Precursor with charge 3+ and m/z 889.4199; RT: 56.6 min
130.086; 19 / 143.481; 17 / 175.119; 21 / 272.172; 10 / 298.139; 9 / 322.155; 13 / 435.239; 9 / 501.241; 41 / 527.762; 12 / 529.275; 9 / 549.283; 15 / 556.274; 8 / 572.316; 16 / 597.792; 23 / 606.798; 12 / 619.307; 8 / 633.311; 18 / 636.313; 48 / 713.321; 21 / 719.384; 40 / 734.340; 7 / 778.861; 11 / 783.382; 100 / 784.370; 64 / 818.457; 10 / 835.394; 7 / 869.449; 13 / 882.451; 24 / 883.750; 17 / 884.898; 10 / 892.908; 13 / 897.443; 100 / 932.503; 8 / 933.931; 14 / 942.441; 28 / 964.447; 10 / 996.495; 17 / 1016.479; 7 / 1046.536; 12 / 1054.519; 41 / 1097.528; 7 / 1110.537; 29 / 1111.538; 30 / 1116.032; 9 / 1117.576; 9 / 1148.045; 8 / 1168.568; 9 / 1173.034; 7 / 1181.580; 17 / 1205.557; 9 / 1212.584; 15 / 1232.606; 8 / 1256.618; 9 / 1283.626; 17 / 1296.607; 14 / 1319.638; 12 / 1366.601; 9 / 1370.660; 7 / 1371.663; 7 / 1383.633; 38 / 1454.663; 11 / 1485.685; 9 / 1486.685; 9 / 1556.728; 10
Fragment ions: -
Peptide: none found
Neutral mass: 2665.238 Da

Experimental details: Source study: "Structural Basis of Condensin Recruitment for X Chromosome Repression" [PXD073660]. The sample was prepared from Caenorhabditis elegans. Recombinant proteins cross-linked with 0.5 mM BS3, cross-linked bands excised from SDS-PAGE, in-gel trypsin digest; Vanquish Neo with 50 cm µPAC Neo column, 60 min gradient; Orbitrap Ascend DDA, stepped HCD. Sample details: treatment: BS3 cross-linking; dose: 0.5 mM BS3; extract: in-gel trypsin digest of cross-linked bands. Protease used: trypsin. These spectra were measured on Orbitrap Ascend.